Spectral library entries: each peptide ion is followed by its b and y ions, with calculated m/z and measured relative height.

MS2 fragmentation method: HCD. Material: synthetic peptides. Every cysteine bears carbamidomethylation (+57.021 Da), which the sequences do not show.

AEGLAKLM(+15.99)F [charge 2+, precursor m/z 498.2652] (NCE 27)
- 166.086,190 (y1+)
- 201.087,579 (b2+)
- 258.108,250 (b3+)
- 313.122,80 (y2+)
- 369.715,10 (y6++)
- 371.193,60 (b4+)
- 415.726,20 (b8++)
- 426.206,60 (y3+)
- 442.230,10 (b5+)
- 462.747,10 (y8++)
- 554.301,140 (y4+)
- 625.338,480 (y5+)
- 683.409,40 (b7+)
- 738.422,90 (y6+)
- 795.443,999 (y7+)
- 830.444,70 (b8+)
- 924.486,30 (y8+)

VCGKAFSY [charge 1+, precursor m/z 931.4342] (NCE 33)
- 260.106,749 (b2+)
- 269.113,70 (y2+)
- 317.128,250 (b3+)
- 445.223,280 (b4+)
- 516.260,999 (b5+)
- 615.314,120 (y5+)
- 663.328,440 (b6+)
- 672.335,200 (y6+)
- 750.360,170 (b7+)
- 832.366,120 (y7+)

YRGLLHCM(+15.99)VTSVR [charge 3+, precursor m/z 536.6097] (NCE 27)
- 175.119,360 (y1+)
- 274.187,50 (y2+)
- 320.172,70 (b2+)
- 354.689,30 (y6++)
- 361.219,170 (y3+)
- 370.714,909 (b6++)
- 434.704,999 (y7++)
- 450.729,879 (b7++)
- 462.267,749 (y4+)
- 490.277,110 (b4+)
- 503.234,579 (y8++)
- 524.247,819 (b8++)
- 559.776,290 (y9++)
- 561.336,699 (y5+)
- 573.781,300 (b9++)
- 603.361,839 (b5+)
- 624.305,90 (b10++)
- 644.829,250 (y11++)
- 667.821,110 (b11++)
- 708.371,450 (y6+)
- 717.355,70 (b12++)
- 740.420,699 (b6+)
- 868.402,420 (y7+)
- 900.451,20 (b7+)

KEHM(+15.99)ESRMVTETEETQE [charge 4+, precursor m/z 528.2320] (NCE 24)
- 148.060,999 (y1+)
- 578.587,333 (b14+++)
- 612.270,333 (b15+++)
- 738.334,166 (b12++)
- 802.856,333 (b13++)
- 867.377,500 (b14++)

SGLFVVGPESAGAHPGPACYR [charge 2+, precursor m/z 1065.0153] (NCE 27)
- 258.145,100 (b3+)
- 405.213,300 (b4+)
- 504.282,400 (b5+)
- 603.350,100 (b6+)
- 735.333,200 (y14++)
- 763.844,400 (y15++)
- 813.378,300 (y16++)
- 820.377,999 (y7+)
- 862.912,100 (y17++)
- 957.436,200 (y8+)
- 1085.495,200 (y10+)
- 1309.654,400 (b14+)
- 1469.659,200 (y14+)
- 1526.681,500 (y15+)
- 1625.749,200 (y16+)